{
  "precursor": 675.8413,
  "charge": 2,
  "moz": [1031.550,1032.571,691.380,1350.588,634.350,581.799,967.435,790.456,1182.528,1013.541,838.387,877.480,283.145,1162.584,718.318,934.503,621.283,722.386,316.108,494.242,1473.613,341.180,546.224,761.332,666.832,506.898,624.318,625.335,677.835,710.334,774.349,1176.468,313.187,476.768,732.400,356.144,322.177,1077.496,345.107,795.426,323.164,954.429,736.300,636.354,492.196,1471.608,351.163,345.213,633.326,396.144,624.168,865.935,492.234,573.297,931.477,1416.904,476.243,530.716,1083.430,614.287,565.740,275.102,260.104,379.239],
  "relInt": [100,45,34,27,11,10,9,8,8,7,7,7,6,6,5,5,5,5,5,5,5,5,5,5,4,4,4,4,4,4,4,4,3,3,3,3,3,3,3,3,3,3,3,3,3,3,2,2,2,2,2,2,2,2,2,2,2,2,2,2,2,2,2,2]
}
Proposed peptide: STMPGSVGPQVYK - secure
PTMs: none | Formula: C59H95N15O19S | Error: +2.3 ppm | Matched intensity: 45% | Bonds covered: 7 of 12 | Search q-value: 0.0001 | Protein match: Delta-sarcoglycan (SGCD, Q92629) | Residues the ladder does not order: S1-T2, P9-K13
Identified fragments:
  341.180 internal-PGSV
  573.297 y11-NH3++
  581.799 y11++
  634.350 y5+
  666.832 parent-H2O++
  691.380 y6+
  790.456 y7+
  877.480 y8+
  934.503 y9+
  1013.541 y10-H2O+
  1031.550 y10+
  1162.584 y11+

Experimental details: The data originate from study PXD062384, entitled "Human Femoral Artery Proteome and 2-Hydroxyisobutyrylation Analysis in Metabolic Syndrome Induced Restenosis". The sample was sourced from Homo sapiens. The proteins underwent trypsin digestion. Recorded on timsTOF Pro. The software merged each recognised isotope cluster into one peak at charge 1.